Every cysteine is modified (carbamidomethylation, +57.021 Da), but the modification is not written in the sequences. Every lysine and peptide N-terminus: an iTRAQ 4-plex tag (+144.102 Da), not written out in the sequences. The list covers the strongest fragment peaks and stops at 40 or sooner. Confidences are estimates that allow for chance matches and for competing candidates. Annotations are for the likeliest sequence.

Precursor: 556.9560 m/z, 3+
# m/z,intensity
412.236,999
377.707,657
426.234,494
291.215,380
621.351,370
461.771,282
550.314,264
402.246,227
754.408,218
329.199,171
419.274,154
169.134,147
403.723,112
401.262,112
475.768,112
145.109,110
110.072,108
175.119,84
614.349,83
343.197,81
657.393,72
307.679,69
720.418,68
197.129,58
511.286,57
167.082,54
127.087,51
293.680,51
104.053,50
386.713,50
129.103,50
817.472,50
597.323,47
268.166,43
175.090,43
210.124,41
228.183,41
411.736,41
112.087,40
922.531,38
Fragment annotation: y1 = 291.215; y2 = 419.274; y3 = 550.314; y4 = 621.351; y5 = 720.418; y6 = 817.472; b5 = 614.349; b5 2+ = 307.679; b6 2+ = 343.197; y2-H2O = 401.262; y2-NH3 = 402.246; b5-NH3 = 597.323; b7-H3PO4 = 754.408; b7-H3PO4 2+ = 377.707; b8-H3PO4 2+ = 426.234; b9-H3PO4 2+ = 475.768; b10-H3PO4 2+ = 511.286; PV-CO internal = 169.134; PV internal = 197.129; PVA internal = 268.166; Imm-M = 104.053; Imm-R-NH3 = 112.087; intact tag = 145.109
Interpretation: ARGQGAS[Phospho]PVAMQK [0.99]
PTMs: phosphorylation on S7
Chemical formula: C61[13C]6H118N21[15N]2O22PS
Monoisotopic mass: 1667.8422 Da
Explained intensity: 63%
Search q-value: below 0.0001
Protein: Vinculin (Vcl, Q64727)
Measured neutral mass: 1667.846 Da
Order not fixed by the main ion series: A1-G5

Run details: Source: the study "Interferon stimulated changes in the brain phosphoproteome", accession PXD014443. The origin of the sample is Mus musculus. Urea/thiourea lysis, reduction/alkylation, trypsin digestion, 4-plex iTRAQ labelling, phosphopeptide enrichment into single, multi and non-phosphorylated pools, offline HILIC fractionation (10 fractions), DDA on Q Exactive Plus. Protease for the digest: trypsin.